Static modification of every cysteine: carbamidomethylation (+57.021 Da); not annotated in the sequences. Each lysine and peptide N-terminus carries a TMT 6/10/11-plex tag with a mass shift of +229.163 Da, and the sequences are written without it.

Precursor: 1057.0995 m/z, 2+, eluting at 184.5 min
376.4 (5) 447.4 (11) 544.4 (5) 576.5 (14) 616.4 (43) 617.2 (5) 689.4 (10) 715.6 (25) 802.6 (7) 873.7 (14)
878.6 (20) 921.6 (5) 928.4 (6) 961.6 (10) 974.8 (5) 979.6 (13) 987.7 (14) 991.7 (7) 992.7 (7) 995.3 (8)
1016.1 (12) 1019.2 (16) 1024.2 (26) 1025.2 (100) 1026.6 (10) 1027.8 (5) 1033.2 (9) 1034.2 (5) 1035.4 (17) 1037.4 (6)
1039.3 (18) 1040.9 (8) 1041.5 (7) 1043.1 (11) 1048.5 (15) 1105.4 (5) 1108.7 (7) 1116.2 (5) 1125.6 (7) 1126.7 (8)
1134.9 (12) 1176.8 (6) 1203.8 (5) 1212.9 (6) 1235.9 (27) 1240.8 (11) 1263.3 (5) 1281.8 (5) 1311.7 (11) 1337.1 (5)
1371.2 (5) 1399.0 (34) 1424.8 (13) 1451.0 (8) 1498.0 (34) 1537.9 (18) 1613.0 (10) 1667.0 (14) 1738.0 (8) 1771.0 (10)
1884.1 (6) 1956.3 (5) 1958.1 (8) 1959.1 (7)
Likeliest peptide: LSADVYTFNALIEAK, 99%
Modified residues: only the fixed ones
Share of listed intensity explained: 53%
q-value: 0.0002
Species: Mus musculus
Precursor neutral mass: 2112.184 Da
Residues whose order the peaks leave open: S2-A3
Fragment assignments: 376.4 y1, 447.4 y2, 576.5 y3, 616.4 b4, 617.2 b4 M+1, 689.4 y4, 715.6 b5, 802.6 y5, 873.7 y6, 878.6 b6, 961.6 b7-H2O, 979.6 b7, 987.7 y7, 1048.5 precursor-H2O++, 1108.7 b8-H2O, 1126.7 b8, 1134.9 y8, 1235.9 y9, 1240.8 b9, 1311.7 b10, 1399.0 y10, 1424.8 b11, 1498.0 y11, 1537.9 b12, 1613.0 y12, 1667.0 b13, 1738.0 b14, 1771.0 y14

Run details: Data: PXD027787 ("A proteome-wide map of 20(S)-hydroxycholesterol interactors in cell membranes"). The specimen is from Mus musculus. Sample details: strain: NIH3T3; material: cell lysate; extract: biotinylated 20(S)-hydroxycholesterol probe pulldown; method: TMT10plex labelling, real-time search. Protease for the digest: trypsin. Peptides were fragmented with CID. MS2 resolution: low (0.5 m/z tolerance).